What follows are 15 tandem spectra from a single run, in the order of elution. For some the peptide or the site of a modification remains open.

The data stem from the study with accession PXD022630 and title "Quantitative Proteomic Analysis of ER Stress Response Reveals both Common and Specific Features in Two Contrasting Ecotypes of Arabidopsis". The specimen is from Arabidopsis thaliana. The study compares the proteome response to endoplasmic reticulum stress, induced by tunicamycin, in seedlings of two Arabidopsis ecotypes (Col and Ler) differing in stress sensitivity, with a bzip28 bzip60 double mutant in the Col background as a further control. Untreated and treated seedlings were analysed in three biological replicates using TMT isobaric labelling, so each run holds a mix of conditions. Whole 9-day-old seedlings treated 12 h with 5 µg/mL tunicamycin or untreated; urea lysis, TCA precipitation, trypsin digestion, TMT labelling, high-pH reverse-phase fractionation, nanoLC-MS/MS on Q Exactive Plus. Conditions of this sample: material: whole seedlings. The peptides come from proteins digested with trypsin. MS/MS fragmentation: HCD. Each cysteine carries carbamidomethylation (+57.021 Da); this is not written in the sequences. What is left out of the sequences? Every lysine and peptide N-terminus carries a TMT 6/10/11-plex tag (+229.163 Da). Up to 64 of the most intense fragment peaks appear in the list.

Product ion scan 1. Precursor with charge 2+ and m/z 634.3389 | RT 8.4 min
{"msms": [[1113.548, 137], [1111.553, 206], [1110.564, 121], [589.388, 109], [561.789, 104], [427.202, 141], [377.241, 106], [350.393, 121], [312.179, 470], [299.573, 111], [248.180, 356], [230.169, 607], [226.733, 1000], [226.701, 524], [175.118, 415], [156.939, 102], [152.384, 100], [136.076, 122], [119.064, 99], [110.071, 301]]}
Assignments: {"175.118": "y1 +R", "312.179": "y2 +H", "427.202": "y3 +D", "377.241": "b1 +F", "589.388": "b3 +IV", "110.071": "imm(H)", "230.169": "tag ion"}
Best match: FIVHDDHR (90%)

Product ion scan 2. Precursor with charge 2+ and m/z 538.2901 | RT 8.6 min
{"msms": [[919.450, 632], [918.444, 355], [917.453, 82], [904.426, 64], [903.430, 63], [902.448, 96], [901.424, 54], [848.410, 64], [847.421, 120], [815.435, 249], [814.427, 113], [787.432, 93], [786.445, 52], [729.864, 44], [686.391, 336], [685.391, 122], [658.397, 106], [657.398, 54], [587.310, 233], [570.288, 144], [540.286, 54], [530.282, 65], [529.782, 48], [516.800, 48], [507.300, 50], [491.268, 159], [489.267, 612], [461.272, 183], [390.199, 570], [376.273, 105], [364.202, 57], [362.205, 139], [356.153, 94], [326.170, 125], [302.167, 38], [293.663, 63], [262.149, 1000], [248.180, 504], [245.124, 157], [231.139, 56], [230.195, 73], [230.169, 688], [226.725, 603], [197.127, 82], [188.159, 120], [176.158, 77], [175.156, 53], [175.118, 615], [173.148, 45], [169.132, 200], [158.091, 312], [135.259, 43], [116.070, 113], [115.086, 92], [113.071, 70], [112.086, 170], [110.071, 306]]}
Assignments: {"175.118": "y1 +R", "262.149": "y2 +S", "587.310": "y5 +PVE", "390.199": "b1 +C", "489.267": "b2 +V", "685.391": "b4 +PV", "814.427": "b5 +E", "158.091": "y1-17", "245.124": "y2-17", "570.288": "y5-17", "362.205": "a1", "461.272": "a2", "657.398": "a4", "786.445": "a5", "169.132": "internal VP-28", "197.127": "internal VP", "326.170": "internal PVE", "112.086": "imm(R-17)", "230.169": "tag ion"}
Best match: CVPVESR (90%)

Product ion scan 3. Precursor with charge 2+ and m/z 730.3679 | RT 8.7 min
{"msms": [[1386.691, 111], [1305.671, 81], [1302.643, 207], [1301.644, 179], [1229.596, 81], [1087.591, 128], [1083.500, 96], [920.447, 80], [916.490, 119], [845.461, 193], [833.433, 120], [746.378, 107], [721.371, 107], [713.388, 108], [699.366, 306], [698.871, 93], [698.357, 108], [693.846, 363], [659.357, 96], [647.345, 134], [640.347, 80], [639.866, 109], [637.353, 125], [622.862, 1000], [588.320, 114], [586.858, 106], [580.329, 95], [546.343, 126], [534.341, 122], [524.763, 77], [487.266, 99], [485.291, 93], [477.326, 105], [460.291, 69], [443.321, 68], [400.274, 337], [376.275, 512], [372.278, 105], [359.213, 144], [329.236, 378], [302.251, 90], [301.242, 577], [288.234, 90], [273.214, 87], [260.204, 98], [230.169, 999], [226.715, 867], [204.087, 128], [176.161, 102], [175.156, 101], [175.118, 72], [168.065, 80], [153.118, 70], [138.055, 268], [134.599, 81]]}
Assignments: no ion series assigned
Best match: not identified

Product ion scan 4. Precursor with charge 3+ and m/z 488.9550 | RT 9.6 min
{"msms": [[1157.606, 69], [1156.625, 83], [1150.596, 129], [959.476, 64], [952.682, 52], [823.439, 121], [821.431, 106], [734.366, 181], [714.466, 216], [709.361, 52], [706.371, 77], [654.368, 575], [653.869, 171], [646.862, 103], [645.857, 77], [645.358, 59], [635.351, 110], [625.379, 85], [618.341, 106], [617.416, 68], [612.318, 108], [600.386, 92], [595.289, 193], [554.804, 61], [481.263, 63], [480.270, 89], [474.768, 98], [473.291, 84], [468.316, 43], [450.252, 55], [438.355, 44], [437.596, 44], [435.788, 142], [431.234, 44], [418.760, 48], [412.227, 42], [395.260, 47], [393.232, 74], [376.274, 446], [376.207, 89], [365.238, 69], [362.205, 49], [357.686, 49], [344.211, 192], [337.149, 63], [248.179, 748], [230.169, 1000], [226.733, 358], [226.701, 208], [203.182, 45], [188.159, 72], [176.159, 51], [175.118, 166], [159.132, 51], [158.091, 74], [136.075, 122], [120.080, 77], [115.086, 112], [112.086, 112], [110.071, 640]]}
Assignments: {"376.274": "y1 +K", "617.416": "y3 +QL", "714.466": "y4 +P", "435.788": "y5^2 +R", "393.232": "b1 +Y", "595.289": "b3 +SD", "600.386": "y3-17", "734.366": "b4-17", "959.476": "b6-17", "365.238": "a1", "112.086": "imm(R-17)", "136.075": "imm(Y)", "230.169": "tag ion"}
Best match: YSDRPQLK (95%)

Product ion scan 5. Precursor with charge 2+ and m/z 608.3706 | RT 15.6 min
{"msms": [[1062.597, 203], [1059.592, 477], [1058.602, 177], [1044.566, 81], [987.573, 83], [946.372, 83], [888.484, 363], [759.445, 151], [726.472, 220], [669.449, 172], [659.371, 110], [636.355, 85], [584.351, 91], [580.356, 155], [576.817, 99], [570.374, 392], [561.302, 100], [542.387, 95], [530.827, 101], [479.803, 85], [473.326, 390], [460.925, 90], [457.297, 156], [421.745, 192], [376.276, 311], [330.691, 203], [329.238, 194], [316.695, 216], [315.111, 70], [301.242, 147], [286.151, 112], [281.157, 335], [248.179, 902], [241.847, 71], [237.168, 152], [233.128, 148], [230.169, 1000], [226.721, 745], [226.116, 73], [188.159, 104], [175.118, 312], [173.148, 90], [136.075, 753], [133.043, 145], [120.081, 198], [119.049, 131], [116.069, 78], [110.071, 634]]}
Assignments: no ion series assigned
Best match: no reliable match

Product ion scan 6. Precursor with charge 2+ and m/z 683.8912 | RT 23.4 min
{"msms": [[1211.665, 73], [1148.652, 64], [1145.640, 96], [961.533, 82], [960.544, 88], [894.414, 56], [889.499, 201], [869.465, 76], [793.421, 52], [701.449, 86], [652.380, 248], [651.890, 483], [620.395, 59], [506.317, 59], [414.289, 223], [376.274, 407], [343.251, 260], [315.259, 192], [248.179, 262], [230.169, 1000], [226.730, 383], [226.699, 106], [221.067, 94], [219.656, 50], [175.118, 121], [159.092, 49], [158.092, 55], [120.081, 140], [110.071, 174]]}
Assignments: no ion series assigned
Best match: unidentified

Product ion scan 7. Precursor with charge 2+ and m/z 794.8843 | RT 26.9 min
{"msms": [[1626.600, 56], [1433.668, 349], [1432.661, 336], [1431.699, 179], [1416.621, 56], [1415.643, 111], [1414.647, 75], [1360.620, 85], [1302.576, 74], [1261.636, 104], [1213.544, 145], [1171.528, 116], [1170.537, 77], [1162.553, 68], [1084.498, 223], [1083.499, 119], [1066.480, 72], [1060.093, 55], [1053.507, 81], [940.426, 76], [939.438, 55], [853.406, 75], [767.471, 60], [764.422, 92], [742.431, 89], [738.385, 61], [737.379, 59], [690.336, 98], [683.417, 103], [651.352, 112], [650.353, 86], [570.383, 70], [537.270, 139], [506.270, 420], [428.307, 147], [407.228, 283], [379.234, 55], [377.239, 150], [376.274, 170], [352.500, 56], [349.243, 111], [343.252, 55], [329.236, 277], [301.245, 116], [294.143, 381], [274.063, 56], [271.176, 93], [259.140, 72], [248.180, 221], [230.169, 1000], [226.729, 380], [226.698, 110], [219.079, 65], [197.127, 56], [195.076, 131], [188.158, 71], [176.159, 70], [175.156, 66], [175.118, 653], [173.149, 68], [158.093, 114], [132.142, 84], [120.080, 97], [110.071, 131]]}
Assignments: {"175.118": "y1 +R", "506.270": "y4 +SMI", "939.438": "y9", "377.239": "b1 +F", "537.270": "b2 +C", "650.353": "b3 +L", "737.379": "b4 +S", "1083.499": "b8", "1170.537": "b9 +S", "1414.647": "b11 +MI", "158.093": "y1-17", "271.176": "y2-17", "690.336": "y6-18", "349.243": "a1", "120.080": "imm(F)", "230.169": "tag ion", "1415.643": "b11 isotope"}
Best match: FCLSGSSDSMIR (95%)

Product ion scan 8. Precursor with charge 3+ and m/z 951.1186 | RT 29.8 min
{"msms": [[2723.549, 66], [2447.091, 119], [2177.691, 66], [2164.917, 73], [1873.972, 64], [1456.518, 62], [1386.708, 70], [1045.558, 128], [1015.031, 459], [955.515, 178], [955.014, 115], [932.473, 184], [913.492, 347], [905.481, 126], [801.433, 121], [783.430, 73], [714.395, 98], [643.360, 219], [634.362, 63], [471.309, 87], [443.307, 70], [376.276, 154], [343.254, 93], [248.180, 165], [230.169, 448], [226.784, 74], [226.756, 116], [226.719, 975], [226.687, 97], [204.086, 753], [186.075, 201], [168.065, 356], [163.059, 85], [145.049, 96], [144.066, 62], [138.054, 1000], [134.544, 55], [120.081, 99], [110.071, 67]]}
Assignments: no ion series assigned
Best match: not identified

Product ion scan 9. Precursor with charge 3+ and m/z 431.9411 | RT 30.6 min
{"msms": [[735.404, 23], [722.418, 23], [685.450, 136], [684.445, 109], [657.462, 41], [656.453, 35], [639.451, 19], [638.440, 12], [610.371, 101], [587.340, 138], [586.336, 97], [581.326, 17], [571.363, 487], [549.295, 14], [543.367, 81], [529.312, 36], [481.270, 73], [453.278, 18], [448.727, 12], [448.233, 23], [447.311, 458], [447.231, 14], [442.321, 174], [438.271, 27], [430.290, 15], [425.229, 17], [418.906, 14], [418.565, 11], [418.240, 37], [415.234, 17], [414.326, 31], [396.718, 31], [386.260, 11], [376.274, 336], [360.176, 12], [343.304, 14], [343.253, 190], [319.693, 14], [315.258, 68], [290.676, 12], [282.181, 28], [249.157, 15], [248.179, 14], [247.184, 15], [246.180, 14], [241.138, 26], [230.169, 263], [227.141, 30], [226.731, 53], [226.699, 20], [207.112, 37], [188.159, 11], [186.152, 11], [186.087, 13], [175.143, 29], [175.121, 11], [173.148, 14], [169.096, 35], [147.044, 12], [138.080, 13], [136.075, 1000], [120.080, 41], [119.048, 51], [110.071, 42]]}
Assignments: no ion series assigned
Best match: unidentified

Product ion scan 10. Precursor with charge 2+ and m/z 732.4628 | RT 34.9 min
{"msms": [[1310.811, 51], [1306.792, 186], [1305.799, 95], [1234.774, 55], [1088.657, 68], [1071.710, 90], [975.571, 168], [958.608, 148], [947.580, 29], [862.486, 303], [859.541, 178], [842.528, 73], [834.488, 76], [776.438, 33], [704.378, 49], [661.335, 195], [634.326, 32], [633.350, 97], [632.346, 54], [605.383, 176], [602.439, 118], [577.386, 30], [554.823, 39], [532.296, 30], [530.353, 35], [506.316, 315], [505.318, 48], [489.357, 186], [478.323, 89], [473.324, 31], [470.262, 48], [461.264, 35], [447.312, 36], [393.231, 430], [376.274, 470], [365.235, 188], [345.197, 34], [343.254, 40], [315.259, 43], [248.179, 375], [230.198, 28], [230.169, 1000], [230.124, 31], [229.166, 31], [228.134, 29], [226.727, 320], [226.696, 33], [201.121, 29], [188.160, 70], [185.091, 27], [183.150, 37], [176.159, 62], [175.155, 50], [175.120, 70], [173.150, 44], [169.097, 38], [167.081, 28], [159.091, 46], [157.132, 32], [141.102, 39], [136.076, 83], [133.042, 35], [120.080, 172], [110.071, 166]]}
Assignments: {"376.274": "y1 +K", "489.357": "y2 +I", "602.439": "y3 +I", "859.541": "y5 +QE", "958.608": "y6 +V", "393.231": "b1 +Y", "506.316": "b2 +I", "605.383": "b3 +V", "862.486": "b5 +QE", "975.571": "b6 +I", "1088.657": "b7 +I", "365.235": "a1", "478.323": "a2", "577.386": "a3", "834.488": "a5", "947.580": "a6", "228.134": "internal VQ", "470.262": "internal IVQE", "136.076": "imm(Y)", "230.169": "tag ion"}
Best match: YIVQEIIK (90%)

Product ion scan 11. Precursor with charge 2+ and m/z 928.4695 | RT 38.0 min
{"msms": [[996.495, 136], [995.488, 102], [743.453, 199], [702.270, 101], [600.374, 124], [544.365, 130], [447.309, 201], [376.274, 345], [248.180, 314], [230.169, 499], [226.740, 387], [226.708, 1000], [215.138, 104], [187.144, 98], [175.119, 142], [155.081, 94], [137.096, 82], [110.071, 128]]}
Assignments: no ion series assigned
Best match: unassigned

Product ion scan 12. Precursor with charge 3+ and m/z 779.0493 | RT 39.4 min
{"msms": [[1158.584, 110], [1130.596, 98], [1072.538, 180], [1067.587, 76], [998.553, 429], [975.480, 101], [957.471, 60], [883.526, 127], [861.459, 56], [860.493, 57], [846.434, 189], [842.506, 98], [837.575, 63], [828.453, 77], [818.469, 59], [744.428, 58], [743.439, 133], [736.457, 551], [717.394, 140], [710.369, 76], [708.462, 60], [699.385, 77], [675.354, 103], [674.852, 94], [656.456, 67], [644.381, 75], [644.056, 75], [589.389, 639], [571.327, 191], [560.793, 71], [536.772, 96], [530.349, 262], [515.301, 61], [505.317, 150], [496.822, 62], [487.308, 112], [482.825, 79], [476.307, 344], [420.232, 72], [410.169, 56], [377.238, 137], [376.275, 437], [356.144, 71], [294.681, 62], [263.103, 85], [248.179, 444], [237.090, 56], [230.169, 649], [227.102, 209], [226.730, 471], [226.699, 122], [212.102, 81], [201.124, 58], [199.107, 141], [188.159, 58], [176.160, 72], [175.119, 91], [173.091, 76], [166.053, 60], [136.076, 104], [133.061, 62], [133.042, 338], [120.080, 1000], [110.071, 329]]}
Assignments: no ion series assigned
Best match: unidentified

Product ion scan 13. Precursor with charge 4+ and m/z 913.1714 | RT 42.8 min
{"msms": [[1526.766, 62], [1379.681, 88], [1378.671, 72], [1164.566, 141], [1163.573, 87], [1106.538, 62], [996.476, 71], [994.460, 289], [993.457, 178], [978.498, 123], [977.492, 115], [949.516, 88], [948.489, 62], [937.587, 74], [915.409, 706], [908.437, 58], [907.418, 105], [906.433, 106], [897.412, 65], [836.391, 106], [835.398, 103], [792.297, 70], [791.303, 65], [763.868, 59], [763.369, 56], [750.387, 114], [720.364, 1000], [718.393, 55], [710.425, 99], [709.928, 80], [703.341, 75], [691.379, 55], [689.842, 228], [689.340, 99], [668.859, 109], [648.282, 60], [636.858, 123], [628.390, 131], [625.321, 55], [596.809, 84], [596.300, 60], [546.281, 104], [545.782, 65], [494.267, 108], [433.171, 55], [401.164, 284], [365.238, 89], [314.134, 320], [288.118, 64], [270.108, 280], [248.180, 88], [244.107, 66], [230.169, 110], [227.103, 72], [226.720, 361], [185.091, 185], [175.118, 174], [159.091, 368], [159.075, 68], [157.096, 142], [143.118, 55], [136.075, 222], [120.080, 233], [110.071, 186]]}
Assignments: no ion series assigned
Best match: no reliable match

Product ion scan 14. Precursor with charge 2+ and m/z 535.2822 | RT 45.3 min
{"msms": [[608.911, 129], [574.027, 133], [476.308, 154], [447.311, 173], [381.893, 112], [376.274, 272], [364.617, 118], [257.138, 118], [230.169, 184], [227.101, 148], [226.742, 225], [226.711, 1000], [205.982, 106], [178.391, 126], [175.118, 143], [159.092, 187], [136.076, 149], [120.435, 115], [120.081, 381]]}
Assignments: no ion series assigned
Best match: unassigned

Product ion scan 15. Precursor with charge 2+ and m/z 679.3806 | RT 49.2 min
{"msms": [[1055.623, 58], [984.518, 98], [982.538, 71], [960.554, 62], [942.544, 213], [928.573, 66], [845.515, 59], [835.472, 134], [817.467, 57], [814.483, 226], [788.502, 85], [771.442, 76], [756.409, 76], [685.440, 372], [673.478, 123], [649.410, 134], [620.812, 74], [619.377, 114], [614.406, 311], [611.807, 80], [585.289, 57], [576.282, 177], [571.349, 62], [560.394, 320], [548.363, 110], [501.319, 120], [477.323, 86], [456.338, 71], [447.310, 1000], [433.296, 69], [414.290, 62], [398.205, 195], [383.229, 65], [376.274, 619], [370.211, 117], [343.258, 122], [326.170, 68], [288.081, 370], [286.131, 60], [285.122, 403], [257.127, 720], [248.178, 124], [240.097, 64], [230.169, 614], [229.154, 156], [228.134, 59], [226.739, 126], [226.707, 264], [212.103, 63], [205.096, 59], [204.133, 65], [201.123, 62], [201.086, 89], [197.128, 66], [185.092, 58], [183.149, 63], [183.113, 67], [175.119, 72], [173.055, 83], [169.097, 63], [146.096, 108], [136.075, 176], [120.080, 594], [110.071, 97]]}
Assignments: no ion series assigned
Best match: none found